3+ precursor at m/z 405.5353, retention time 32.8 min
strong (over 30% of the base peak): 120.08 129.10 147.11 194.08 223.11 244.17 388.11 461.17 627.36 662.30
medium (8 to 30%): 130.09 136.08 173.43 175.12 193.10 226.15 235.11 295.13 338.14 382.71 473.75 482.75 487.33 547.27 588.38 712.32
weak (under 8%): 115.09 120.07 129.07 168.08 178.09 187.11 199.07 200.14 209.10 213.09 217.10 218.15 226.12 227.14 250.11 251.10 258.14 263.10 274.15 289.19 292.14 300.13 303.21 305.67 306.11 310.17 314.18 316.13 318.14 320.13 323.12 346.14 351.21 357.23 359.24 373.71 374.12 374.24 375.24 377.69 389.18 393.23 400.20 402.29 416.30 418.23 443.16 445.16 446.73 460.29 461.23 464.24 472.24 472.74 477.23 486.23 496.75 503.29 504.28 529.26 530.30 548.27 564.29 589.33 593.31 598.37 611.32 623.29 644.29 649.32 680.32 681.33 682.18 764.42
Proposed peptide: SYEAHPQVQR (99%)
Monoisotopic mass: 1213.5840 Da | Precursor mass error: +0.1 ppm | Intensity explained: 19% | Bonds covered: 7 of 9 | Source protein: Immunity protein Imm33 domain-containing protein (CLOSTASPAR_04735, C0D638) | Protein positions: 303-312 | Order not fixed by the main ion series: Q7-Q9
Fragment annotation: Imm-Y at 136.08; y1 at 175.12; a2 at 223.11; b2 at 251.10; y5-NH3 2+ at 305.67; y5 2+ at 314.18; y6 2+ at 382.71; y7 2+ at 418.23; y8-H2O 2+ at 473.75; y8 2+ at 482.75; y4 at 530.30; y9 2+ at 564.29; y5 at 627.36; y6 at 764.42

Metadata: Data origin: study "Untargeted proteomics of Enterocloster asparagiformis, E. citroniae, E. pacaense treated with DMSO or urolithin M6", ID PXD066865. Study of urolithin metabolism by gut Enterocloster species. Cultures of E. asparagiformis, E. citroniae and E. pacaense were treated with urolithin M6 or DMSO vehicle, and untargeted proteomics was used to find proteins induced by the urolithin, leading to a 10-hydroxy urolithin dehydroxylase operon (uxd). Recorded for this sample: material: cell lysate; treatment: vehicle (DMSO); time: 4 h. The enzyme used for digestion was trypsin. Acquired on Orbitrap Fusion.